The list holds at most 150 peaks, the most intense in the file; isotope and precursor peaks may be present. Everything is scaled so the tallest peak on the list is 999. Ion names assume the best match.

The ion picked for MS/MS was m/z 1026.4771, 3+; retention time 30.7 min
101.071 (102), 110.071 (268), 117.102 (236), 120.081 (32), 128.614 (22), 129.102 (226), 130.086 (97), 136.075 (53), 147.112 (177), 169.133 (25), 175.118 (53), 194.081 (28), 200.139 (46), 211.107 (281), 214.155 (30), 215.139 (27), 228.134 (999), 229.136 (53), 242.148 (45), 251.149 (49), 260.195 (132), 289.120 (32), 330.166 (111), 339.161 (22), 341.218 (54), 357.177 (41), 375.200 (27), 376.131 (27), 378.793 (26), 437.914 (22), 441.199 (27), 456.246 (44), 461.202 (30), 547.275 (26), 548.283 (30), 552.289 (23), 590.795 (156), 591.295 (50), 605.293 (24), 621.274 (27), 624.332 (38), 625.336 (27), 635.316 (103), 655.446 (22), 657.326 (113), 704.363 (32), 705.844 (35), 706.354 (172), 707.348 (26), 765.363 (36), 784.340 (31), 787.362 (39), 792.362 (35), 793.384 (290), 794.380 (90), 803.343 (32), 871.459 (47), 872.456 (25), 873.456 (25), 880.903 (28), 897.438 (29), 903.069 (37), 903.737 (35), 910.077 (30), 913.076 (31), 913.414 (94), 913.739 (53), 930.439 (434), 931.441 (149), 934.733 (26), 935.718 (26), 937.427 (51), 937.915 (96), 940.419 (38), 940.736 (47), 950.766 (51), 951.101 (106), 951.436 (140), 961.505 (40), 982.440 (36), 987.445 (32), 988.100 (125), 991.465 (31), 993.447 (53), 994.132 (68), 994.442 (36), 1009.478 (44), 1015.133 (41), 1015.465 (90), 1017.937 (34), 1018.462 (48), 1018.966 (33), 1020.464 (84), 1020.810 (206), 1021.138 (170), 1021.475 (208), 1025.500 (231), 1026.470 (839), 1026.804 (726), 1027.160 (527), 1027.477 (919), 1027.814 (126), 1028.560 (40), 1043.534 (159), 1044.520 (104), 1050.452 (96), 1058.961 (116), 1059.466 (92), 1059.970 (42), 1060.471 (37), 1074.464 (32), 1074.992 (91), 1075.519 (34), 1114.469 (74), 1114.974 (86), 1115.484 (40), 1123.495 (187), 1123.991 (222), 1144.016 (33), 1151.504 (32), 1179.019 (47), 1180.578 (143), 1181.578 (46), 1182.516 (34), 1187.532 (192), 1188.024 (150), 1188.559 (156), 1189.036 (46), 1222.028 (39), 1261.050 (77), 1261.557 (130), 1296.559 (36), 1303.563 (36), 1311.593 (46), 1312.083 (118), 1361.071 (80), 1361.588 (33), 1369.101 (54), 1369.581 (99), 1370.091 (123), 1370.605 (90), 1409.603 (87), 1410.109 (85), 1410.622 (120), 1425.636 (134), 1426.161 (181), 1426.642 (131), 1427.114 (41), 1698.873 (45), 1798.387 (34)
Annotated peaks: Q immonium at 101.071 | H immonium at 110.071 | F immonium at 120.081 | y1-H2O at 129.102 | y1-NH3 at 130.086 | Y immonium at 136.075 | y1 at 147.112 | a2 at 200.139 | b2-NH3 at 211.107 | internal QI-CO at 214.155 | b2 at 228.134 | b2 13C at 229.136 | internal QI at 242.148 | internal HL at 251.149 | y2 at 260.195 | internal IDT at 330.166 | b3 at 341.218 | internal QID at 357.177 | b4 at 456.246 | y4 at 548.283 | y10 2+ at 590.795 | y10 2+ 13C at 591.295 | y5 at 635.316 | b6 at 704.363 | y12 2+ at 705.844 | y6 at 706.354 | y13 2+ at 787.362 | y7 at 793.384 | y7 13C at 794.380 | y23 3+ at 913.076 | y8-NH3 at 913.414 | y8 at 930.439 | y8 13C at 931.441 | y16 2+ at 937.427 | b16-H2O 2+ at 940.419 | y24 3+ at 950.766 | y24 3+ 13C at 951.101 | y24 3+ 13C2 at 951.436 | b8 at 961.505 | y17-NH3 2+ at 993.447 | b17 2+ at 1017.937 | prec-H2O 3+ at 1020.464 | prec-NH3 3+ at 1020.810 | prec-NH3 3+ 13C at 1021.138 | prec-NH3 3+ 13C2 at 1021.475 | prec 3+ at 1026.470 | prec 3+ 13C at 1026.804 | y9 at 1043.534 | y18-NH3 2+ at 1050.452 | y18 2+ at 1058.961 | y18 2+ 13C at 1059.466 | y18 2+ 13C2 at 1059.970 | y18 2+ 13C3 at 1060.471 | b9 at 1075.519 | y19-H2O 2+ at 1114.469 | y19-H2O 2+ 13C at 1114.974 | y19-H2O 2+ 13C2 at 1115.484 | y19 2+ at 1123.495 | y19 2+ 13C at 1123.991 | y20-NH3 2+ at 1179.019 | y10 at 1180.578 | y10 13C at 1181.578 | y20 2+ at 1187.532 | y20 2+ 13C at 1188.024 | y21 2+ at 1261.050 | y21 2+ 13C at 1261.557 | y22 2+ at 1311.593 | y22 2+ 13C at 1312.083 | y23 2+ at 1369.101 | b24 2+ at 1409.603 | b24 2+ 13C at 1410.109 | b24 2+ 13C2 at 1410.622 | y24 2+ at 1425.636
Possible sequences:
* VQIDTFKENENGEYTEHLHSASC[+57.0215]QIK: 65%
* VQIDTFKQ[+0.9840]NENGEYTEHLHSASC[+57.0215]QIK: 20%
* other: 15%
More than one sequence is compatible with the scan.

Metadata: Species sampled: Homo sapiens. Fragmented by HCD.